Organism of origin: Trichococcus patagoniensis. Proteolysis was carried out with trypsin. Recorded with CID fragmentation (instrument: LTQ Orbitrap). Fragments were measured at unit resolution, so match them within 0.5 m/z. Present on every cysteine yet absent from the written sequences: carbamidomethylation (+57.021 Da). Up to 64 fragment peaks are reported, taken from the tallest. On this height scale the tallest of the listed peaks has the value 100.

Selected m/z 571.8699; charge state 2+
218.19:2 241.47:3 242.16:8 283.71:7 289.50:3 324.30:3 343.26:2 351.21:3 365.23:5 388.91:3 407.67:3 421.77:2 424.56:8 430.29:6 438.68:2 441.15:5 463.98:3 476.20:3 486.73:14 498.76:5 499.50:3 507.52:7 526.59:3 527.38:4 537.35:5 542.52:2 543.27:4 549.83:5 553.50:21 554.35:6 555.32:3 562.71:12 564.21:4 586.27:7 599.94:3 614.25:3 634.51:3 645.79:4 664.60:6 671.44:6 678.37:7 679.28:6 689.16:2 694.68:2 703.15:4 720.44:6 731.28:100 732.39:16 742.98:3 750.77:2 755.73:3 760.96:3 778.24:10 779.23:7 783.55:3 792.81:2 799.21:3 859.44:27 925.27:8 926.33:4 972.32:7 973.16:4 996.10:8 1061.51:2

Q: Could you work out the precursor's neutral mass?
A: Result 1141.725 Da; calc: (m/z − 1.00728) × 2.

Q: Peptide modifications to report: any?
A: No, there is none to report.

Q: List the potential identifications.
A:
1. AVIKPAVVFAK - 0.99

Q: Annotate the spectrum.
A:
- 463.98: y4
- 731.28: y7
- 859.44: y8
- 972.32: y9
- 486.73: y9^2
- 778.24: b8
- 925.27: b9
- 562.71: prec-H2O^2
- 732.39: y7 13C
- 926.33: b9 13C
- 973.16: y9 13C

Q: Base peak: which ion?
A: m/z 731.28 is assigned as y7, that is, the last 7 residues (PAVVFAK), charge 1+.